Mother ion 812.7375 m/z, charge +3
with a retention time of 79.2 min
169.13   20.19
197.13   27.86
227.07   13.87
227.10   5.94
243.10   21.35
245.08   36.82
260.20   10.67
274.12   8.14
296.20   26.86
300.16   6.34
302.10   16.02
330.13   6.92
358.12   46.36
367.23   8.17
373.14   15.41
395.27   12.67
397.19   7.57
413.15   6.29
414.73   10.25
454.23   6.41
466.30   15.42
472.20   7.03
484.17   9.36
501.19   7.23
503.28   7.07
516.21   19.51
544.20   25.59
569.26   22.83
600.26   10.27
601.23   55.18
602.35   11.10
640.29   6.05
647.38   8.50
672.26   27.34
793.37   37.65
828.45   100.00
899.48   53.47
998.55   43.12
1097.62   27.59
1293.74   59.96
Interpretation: [Acetyl]-AEDWGAVDDAAPVVVAPEVQDIK [confident, 99%]
PTMs: acetylation on the N-terminus
Elemental formula: C108H166N26O38
Precursor mass error: +2.1 ppm
Intensity explained: 89%
Bond coverage: 13 of 22
Protein: Small ribosomal subunit protein uS7 domain-containing protein (PLOB_00020105, A0ABN8RGD2)
Stretches of unproven order: A1-E2, V7-A11, P12-V13, P17-E18, Q20-D21, I22-K23
Marked peaks:
| m/z | ion |
|---|---|
| 260.20 | y2 |
| 503.28 | y4 |
| 602.35 | y5 |
| 828.45 | y7 |
| 414.73 | y7++ |
| 899.48 | y8 |
| 998.55 | y9 |
| 1097.62 | y10 |
| 1293.74 | y12 |
| 647.38 | y12++ |
| 243.10 | b2 |
| 358.12 | b3 |
| 544.20 | b4 |
| 601.23 | b5 |
| 672.26 | b6 |
| 330.13 | a3 |
| 516.21 | a4 |
| 169.13 | PV-CO internal |
| 197.13 | PV internal |
| 227.07 | ED-H2O internal |
| 227.10 | PE internal |
| 245.08 | ED internal |
| 296.20 | PVV internal |
| 302.10 | DDA internal |
| 367.23 | APVV internal |
| 373.14 | DDAA internal |
| 395.27 | PVVV internal |
| 454.23 | PEVQ internal |
| 466.30 | PVVVA internal |
| 472.20 | EVQD internal |
| 569.26 | PEVQD internal |

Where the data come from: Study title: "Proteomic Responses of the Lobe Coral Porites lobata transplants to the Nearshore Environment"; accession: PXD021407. Sampled organism(s): Porites lobata. The proteins were cleaved with trypsin. How were the spectra acquired? On Q Exactive, using HCD.